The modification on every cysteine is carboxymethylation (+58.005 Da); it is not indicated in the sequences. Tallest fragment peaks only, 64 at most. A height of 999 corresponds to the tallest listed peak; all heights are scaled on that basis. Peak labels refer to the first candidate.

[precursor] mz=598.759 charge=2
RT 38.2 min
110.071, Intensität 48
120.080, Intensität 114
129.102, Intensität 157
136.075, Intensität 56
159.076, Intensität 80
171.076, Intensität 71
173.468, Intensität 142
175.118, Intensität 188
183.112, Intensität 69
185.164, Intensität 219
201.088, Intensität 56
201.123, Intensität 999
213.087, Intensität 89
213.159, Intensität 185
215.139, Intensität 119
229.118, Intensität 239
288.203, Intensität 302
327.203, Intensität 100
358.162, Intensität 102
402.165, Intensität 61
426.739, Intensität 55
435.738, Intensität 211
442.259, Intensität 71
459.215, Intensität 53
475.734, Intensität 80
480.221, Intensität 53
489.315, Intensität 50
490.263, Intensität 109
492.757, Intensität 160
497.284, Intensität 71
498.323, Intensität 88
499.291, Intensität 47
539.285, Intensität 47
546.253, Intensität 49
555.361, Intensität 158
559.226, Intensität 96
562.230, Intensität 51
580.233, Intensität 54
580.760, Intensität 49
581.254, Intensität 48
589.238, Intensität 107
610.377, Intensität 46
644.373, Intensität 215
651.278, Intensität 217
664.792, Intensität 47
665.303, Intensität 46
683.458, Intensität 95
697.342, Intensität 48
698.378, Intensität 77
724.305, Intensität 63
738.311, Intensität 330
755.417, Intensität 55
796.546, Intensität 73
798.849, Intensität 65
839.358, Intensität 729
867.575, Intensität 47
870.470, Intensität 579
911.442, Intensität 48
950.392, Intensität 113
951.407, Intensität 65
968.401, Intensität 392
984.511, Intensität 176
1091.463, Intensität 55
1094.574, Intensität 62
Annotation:
y1 175.118
a2 201.123
b2 229.118
y2 288.203
b3 358.162
y4 490.263
y5 651.278
y6 738.311
y7 839.358
y8-H2O 950.392
y8 968.401
First choice: DLETSCSDIR (confidence 99%)
Chemical formula: C46H77N13O22S | Cleavages seen: 7 of 9 | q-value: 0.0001 | Measured neutral mass: 1195.503 Da

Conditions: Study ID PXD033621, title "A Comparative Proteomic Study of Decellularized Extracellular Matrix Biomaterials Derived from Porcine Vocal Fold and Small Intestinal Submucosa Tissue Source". Sampled organism(s): Sus scrofa. Sample details: material: vocal fold; treatment: decellularized. The digestion used trypsin. Analysis was carried out on Orbitrap Fusion.